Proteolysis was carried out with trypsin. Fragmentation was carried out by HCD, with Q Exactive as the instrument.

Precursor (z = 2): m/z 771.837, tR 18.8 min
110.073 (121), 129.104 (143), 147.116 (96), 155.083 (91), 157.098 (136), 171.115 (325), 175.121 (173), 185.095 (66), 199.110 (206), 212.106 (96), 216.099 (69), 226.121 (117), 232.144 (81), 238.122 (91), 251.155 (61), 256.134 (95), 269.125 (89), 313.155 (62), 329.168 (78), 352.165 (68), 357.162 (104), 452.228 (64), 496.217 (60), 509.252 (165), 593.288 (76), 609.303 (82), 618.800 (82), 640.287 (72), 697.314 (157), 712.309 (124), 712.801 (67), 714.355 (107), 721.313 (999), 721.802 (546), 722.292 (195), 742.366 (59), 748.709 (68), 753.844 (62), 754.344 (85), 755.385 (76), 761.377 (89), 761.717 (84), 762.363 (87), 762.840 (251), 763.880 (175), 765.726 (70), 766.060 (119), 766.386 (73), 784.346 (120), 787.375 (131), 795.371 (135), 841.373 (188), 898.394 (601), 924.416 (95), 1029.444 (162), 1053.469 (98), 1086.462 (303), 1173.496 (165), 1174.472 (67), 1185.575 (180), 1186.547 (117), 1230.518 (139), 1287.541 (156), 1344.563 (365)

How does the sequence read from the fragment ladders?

Since the precursor at m/z 771.837 has charge 2+, its neutral mass is 1541.659 Da.

With water plus a proton (19.018) as the starting point, the y ladder from the C-terminus reads:
y1 175.121: +156.103 = R
y2 232.144: +57.023 = G
y4 452.228: +220.084 = a gap that may be G + Y (this step gives no order)
y5 509.252: +57.024 = G
y6 640.287: +131.035 = M
y7 697.314: +57.027 = G
y8 784.346: +87.032 = S
y9 841.373: +57.027 = G
y10 898.394: +57.021 = G
y11 1029.444: +131.050 = M
y12 1086.462: +57.018 = G
y13 1173.496: +87.034 = S
y14 1230.518: +57.022 = G
y15 1287.541: +57.023 = G
y16 1344.563: +57.022 = G
Remaining mass between the last y ion and MH+: 198.10 = a gap that may be P + T (this step gives no order)

Beginning at a proton (1.007), read the b ions from the N-terminus:
b2 199.110: +198.103 = a gap that may be P + T (this step gives no order)
b3 256.134: +57.024 = G
b4 313.155: +57.021 = G

Putting the steps together: [198.103 Da]GGGSGMGGSGMG[220.084 Da]GR. This is not a full sequence.

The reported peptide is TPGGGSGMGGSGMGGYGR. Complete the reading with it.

198.103 Da is TP, whose residues add up to 198.100.
220.084 Da is GY, whose residues add up to 220.085.
Peptide mass: 1541.635 Da (calculated).

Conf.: 99%
Ions assigned: int. PG 155.083, a2 171.115, y1 175.121, b2 199.110, int. PGG 212.106, y2 232.144, b3-H2O 238.122, b3 256.134, b4 313.155, b5-H2O 352.165, y4 452.228, b7-H2O 496.217, y5 509.252, y6 640.287, y7 697.314, y17-H2O²⁺ 712.309, y17-NH3²⁺ 712.801, y17²⁺ 721.313, prec-H2O²⁺ 762.840, y8 784.346, y9 841.373, y10 898.394, y11 1029.444, y12 1086.462, y13 1173.496, y14 1230.518, y15 1287.541, y16 1344.563